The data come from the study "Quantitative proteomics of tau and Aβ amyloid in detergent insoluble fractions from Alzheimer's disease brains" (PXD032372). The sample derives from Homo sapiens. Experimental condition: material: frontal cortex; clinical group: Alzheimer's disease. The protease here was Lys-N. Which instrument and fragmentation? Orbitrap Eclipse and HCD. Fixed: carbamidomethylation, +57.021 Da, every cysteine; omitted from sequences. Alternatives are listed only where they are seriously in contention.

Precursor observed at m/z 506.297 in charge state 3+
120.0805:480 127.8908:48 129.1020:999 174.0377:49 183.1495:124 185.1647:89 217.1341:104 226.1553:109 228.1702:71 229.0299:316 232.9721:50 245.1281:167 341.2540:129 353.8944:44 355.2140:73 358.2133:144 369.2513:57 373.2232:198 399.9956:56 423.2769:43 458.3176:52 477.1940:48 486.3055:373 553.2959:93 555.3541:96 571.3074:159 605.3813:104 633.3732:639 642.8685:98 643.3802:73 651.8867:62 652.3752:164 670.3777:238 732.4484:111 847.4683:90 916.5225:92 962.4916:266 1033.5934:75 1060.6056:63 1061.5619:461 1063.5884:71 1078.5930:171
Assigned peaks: {"226.1553": "b2 +KP", "373.2232": "b3 +F", "486.3055": "b4 +I", "633.3732": "b5 +F", "732.4484": "b6 +V", "847.4683": "b7 +D", "962.4916": "b8 +D", "1061.5619": "b9 +V", "651.8867": "b11^2 +KL", "355.2140": "b3-H2O", "358.2133": "b6-NH3^2", "642.8685": "b11-H2O^2", "605.3813": "a5", "217.1341": "PF-CO internal", "228.1702": "VK internal", "245.1281": "PF internal", "341.2540": "VKL internal", "477.1940": "FVDD internal", "120.0805": "F immonium"}
Best candidate: KPFIFVDDVKLVP
Certainty: near certain
Not ruled out: n/a
Formula: C75H117N15O18
Explained intensity: 54%
Backbone bonds with an ion: 9 of 12
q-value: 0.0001
Protein match: Secernin-1 (SCRN1, Q12765)
Residues: 306-318
Measured neutral mass: 1515.869 Da
Stretches of unproven order: K1-P2, K10-L11, V12-P13